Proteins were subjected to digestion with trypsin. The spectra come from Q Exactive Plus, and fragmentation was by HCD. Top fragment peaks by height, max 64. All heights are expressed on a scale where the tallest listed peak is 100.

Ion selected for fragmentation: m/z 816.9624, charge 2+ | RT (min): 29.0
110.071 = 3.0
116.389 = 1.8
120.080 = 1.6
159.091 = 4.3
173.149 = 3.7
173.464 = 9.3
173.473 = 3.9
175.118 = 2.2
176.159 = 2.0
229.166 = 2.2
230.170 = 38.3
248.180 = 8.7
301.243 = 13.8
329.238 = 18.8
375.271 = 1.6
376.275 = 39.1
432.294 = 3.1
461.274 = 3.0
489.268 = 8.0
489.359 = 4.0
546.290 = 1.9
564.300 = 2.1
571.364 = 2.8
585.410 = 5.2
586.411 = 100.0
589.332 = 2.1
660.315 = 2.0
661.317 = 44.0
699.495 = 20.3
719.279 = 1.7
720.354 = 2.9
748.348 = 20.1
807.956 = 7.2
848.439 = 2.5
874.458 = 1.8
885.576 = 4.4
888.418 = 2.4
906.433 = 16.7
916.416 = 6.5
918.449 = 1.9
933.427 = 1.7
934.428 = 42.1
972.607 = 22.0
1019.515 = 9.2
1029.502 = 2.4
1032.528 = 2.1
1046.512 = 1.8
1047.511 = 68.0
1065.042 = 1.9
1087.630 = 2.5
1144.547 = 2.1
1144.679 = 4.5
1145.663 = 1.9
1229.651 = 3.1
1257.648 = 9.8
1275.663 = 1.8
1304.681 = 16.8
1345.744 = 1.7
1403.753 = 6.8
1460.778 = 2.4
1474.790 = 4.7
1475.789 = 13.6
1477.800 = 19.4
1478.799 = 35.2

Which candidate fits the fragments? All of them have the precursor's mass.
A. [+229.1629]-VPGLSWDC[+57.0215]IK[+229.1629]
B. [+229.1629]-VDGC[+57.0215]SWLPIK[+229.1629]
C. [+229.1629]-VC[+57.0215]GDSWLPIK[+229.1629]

(C)
Compare the matched b and y ions: 6 for A, 14 for B and 16 for C.

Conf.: 0.99
Assigned peaks:
| m/z | ion |
|---|---|
| 376.275 | y1 |
| 489.359 | y2 |
| 586.411 | y3 |
| 699.495 | y4 |
| 885.576 | y5 |
| 972.607 | y6 |
| 1087.630 | y7 |
| 1304.681 | y9 |
| 329.238 | b1 |
| 489.268 | b2 |
| 546.290 | b3 |
| 661.317 | b4 |
| 748.348 | b5 |
| 934.428 | b6 |
| 1047.511 | b7 |
| 1257.648 | b9 |
| 916.416 | b6-H2O |
| 1029.502 | b7-H2O |
| 301.243 | a1 |
| 461.274 | a2 |
| 720.354 | a5 |
| 906.433 | a6 |
| 1019.515 | a7 |
| 1229.651 | a9 |
| 807.956 | precursor-H2O(2+) |
| 159.091 | Imm-W |
| 230.170 | intact tag |